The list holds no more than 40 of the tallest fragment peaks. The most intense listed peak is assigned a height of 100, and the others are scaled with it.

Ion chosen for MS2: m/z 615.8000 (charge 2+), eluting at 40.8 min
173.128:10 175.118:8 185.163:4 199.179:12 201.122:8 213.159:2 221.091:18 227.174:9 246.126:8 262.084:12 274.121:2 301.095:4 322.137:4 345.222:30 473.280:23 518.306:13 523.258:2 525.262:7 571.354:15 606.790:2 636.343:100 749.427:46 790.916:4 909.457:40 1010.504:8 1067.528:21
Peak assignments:
ion	m/z
y3	345.222
y4	473.280
y5	636.343
y6	749.427
y7	909.457
y8	1010.504
y9	1067.528
b2	221.091
b3	322.137
y9-18^2	525.262
parent-18^2	606.790
internal-C[+57.0215]I-28	246.126
internal-TC[+57.0215]	262.084
internal-C[+57.0215]I	274.121
Peptide: YGTC[+57.0215]IYQGRL
Confidence: 0.99
Formula: C54H83N15O16S | Calculated mass: 1229.5863 Da | Mass error: -0.7 ppm | Backbone bonds with an ion: 7 of 9 | Order taken from the database: G8-L10

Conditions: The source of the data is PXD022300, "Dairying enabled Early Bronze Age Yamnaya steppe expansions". The sample: organism: Homo sapiens; material: dental calculus (ancient). Digested with trypsin. Instrument used: Q Exactive HF.